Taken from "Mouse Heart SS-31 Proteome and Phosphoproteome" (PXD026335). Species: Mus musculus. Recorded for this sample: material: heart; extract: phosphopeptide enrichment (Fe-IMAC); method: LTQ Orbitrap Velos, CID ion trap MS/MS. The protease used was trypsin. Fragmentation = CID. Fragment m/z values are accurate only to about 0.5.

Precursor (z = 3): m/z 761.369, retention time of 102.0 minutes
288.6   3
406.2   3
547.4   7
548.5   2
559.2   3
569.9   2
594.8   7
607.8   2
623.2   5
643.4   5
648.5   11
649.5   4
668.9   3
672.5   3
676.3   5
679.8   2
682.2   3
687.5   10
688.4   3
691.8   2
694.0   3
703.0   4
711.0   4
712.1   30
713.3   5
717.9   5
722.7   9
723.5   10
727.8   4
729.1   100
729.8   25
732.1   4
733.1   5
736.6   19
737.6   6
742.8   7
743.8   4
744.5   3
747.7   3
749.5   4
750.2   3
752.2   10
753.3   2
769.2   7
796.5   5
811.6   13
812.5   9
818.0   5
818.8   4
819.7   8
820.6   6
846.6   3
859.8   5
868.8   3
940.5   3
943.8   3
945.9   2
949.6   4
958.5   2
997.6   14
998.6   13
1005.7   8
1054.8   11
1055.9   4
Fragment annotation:
y4: 547.4
y5: 648.5
y6: 811.6
y8: 997.6
y13(2+): 796.5
b11(2+): 643.4
b13(2+): 736.6
b14(2+): 818.0
b18(2+): 1054.8
y12-H2O(2+): 723.5
b13-H3PO4(2+): 687.5
b14-H3PO4(2+): 769.2
b18-H3PO4(2+): 1005.7
b7 or b15-H3PO4(2+): 819.7
precursor-H3PO4(3+): 729.1
y4+i: 548.5
y5+i: 649.5
y6+i: 812.5
Possible sequences:
1) LHIIDVQLS[Phospho]DAGEYTC[Carbamidomethyl]VLR - 99%
Mods: phosphorylation on S9 and carbamidomethylation on C16; Chemical formula: C96H157N26O34PS; Calculated mass: 2281.0814 Da; Intensity explained: 51%; Bonds covered: 6 of 18; From protein: Titin (Ttn, A2ASS6); Taxon: Mus musculus; Stretches of unproven order: L1-V6, Q7-A11, G12-E13, C16-L18